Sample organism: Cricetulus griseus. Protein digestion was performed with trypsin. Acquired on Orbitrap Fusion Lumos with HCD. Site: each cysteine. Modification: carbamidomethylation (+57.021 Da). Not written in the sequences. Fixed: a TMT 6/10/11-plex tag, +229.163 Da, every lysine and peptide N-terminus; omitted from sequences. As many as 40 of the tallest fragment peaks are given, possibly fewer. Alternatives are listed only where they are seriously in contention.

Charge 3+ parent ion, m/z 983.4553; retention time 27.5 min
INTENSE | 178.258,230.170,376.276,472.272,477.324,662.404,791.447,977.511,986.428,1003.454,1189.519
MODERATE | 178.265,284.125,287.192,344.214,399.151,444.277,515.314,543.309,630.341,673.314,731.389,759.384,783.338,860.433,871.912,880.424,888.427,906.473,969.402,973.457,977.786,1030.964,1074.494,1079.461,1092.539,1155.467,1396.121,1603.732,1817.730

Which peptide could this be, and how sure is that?
* GGQASEEDADRNGGPGEDADEGQTK (prob. 99%)

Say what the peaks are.
m/z 230.170: intact tag
m/z 1003.454: b8
m/z 472.272: b3
m/z 791.447: y5
m/z 977.511: y7
m/z 662.404: y4
m/z 1189.519: b10
m/z 376.276: y1
m/z 986.428: b18++
m/z 477.324: y2
m/z 543.309: b4
m/z 1079.461: b20++
m/z 973.457: y17++
m/z 759.384: b6
m/z 444.277: a3
m/z 630.341: b5
m/z 880.424: y15++
m/z 888.427: b7
m/z 287.192: b1
m/z 344.214: b2
m/z 1092.539: y8
m/z 906.473: y6
m/z 515.314: a4
m/z 284.125: int PGE
m/z 731.389: a6
m/z 1030.964: y18++
m/z 673.314: b11++
m/z 1074.494: b9
m/z 977.786: parent-NH3+++
m/z 399.151: int PGED
m/z 860.433: a7
m/z 871.912: y15-NH3++
m/z 1603.732: y14

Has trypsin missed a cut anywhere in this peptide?
1 found, after R11.

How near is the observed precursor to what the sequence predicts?
Computed m/z 983.4551, giving +0.3 ppm error.

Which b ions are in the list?
b1, b2, b3, b4, b5, b6, b7, b8, b9, b10, b11, b18 and b20.

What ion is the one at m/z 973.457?
The signal at m/z 973.457 is annotated y17++: the last 17 residues (ADRNGGPGEDADEGQTK), charge 2+.